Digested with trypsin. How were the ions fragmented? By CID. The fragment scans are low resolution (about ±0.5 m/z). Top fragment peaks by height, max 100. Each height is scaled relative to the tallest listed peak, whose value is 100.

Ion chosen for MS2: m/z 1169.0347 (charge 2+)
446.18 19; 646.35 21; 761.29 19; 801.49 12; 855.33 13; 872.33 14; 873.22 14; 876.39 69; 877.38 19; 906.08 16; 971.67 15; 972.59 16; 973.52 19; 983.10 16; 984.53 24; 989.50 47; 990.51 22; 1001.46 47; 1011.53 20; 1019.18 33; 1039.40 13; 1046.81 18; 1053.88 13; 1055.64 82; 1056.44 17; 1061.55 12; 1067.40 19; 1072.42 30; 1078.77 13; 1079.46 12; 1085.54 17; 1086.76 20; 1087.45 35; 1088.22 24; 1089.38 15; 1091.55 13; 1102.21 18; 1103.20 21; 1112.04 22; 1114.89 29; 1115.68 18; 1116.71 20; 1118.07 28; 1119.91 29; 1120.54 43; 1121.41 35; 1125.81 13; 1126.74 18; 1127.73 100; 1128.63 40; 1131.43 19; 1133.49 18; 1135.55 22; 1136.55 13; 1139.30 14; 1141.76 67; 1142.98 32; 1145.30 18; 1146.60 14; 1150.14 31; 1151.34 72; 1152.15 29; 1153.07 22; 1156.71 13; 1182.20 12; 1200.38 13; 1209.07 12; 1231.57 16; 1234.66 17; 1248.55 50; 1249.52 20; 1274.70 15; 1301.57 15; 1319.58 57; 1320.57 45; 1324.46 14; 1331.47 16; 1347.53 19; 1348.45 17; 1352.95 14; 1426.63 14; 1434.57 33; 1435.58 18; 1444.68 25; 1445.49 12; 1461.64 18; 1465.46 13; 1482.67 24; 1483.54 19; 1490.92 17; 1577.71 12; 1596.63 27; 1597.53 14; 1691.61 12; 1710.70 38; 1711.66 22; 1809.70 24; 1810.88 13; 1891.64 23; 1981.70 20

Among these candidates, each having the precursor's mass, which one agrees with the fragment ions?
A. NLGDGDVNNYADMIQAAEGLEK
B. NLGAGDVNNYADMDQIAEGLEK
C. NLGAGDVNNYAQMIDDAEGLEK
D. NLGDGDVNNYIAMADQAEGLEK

C.

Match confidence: very strong
Fragment assignments:
ion	m/z
y20++	1055.64
y8	876.39
y12	1319.58
y11	1248.55
b10-NH3	1001.46
y9	989.50
y12 iso1	1320.57
y10	1120.54
y15	1710.70
y10 iso1	1121.41
b11-NH3	1072.42
y14	1596.63
b14-NH3	1444.68
y16	1809.70
y13	1482.67
b18	1891.64
y21++	1112.04
y9 iso1	990.51
y15 iso1	1711.66
y6	646.35
y11 iso1	1249.52
y8 iso1	877.38
y13 iso1	1483.54
y4	446.18
y7	761.29
b14	1461.64
y11-NH3	1231.57
b13-NH3	1331.47
y12-H2O	1301.57
y14 iso1	1597.53
y16 iso1	1810.88
b9	855.33
b14-NH3 iso1	1445.49
b16	1691.61